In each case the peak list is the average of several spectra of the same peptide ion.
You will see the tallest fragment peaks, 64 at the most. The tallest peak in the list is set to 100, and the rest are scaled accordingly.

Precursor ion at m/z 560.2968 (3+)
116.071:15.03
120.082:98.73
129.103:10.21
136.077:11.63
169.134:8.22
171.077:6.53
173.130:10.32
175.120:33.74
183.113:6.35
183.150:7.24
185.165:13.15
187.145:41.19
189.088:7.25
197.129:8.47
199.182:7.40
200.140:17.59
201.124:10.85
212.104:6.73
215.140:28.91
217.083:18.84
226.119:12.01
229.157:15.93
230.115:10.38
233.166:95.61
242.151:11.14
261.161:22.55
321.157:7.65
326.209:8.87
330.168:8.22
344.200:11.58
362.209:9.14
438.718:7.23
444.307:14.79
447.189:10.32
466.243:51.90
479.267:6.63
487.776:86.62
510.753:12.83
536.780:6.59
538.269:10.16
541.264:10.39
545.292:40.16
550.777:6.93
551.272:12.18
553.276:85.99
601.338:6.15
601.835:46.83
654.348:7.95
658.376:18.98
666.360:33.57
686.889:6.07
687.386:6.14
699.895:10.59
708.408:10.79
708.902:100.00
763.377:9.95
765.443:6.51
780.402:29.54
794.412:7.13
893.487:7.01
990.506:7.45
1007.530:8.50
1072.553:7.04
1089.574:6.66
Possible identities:
1. TDLQTINLNLSGAYR [99%]
Mods: none
Theoretical neutral mass: 1677.8686 Da
Bonds covered: 9 of 14
Peak annotations: 136.077 = imm. Y, 175.120 = y1, 189.088 = a2, 217.083 = b2, 321.157 = y2-NH3, 330.168 = b3, 466.243 = y4, 541.264 = b5-H2O, 553.276 = y5, 654.348 = b6-H2O, 666.360 = y6, 763.377 = y7-NH3, 780.402 = y7, 893.487 = y8, 990.506 = y9-NH3, 1007.530 = y9

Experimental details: Sample from Escherichia coli. Fragmentation was carried out by HCD.